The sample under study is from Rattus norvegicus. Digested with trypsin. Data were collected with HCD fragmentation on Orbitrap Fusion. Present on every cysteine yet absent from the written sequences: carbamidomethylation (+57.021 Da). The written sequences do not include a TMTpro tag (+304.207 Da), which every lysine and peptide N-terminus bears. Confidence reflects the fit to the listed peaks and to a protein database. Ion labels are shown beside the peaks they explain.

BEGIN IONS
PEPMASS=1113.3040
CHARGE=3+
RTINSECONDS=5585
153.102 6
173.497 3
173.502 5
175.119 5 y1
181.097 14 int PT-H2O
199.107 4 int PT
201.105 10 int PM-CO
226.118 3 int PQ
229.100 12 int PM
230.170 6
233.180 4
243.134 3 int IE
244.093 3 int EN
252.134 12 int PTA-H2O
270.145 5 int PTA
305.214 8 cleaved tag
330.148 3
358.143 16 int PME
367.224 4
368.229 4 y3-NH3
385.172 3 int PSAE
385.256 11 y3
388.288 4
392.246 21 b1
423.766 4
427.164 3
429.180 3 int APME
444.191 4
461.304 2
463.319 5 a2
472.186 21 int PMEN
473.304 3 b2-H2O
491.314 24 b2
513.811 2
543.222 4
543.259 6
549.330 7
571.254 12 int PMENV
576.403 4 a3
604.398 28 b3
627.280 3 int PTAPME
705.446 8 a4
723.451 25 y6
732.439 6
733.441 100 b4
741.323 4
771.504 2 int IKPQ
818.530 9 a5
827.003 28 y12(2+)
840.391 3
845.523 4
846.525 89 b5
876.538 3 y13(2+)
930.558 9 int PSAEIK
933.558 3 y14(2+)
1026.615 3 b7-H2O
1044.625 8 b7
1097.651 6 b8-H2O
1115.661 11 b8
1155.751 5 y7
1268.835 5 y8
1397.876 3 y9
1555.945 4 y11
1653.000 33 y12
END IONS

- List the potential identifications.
  SVIEIPTAPMENVPSAEIKPQIPIR - 0.99

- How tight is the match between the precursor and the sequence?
  Error -2.2 ppm vs. calculated m/z 1113.3065.

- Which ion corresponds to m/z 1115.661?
  Peak at m/z 1115.661, assigned b8: the first 8 residues (SVIEIPTA), charge 1+.

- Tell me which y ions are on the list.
  y1, y3, y6, y7, y8, y9, y11, y12, y13 and y14.